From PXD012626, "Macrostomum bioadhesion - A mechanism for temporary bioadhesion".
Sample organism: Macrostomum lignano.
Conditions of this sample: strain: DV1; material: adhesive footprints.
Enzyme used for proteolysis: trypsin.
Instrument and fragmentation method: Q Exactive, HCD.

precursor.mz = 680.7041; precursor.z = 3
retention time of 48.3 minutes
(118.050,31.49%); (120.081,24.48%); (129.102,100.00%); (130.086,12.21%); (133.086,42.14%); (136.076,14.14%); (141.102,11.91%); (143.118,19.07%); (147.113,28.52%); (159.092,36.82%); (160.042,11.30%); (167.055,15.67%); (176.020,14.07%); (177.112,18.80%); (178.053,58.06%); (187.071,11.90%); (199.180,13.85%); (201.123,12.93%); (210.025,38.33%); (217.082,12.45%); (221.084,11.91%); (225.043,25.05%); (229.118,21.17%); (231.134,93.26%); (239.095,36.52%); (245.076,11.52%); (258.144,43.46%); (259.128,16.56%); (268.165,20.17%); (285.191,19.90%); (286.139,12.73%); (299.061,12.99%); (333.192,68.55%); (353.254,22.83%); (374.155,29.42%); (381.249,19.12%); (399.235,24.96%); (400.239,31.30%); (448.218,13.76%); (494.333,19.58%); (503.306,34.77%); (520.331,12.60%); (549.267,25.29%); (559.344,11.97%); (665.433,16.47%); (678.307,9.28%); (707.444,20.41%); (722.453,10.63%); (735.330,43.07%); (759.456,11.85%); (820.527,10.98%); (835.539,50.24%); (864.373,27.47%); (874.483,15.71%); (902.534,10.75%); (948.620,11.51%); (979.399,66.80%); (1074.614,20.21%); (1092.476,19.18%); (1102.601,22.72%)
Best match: (+57.02)-VKPLGLLGLIDEGETDWK
How sure: 65%
Runners-up: VK(+57.02)PLGLLGLIDEGETDWK, probability 10%
Peak identities, assuming the first: 129.102 a1; 333.192 y2; 979.399 y8; 835.539 b8; 735.330 y6; 159.092 immonium W; 147.113 y1; 864.373 y7; 549.267 y4; 268.165 b2-NH3; 285.191 b2; 494.333 internal-PLGLL; 1092.476 y9; 381.249 b7-NH3^2; 665.433 b6; 448.218 y3; 130.086 y1-NH3; 948.620 b9; 678.307 y5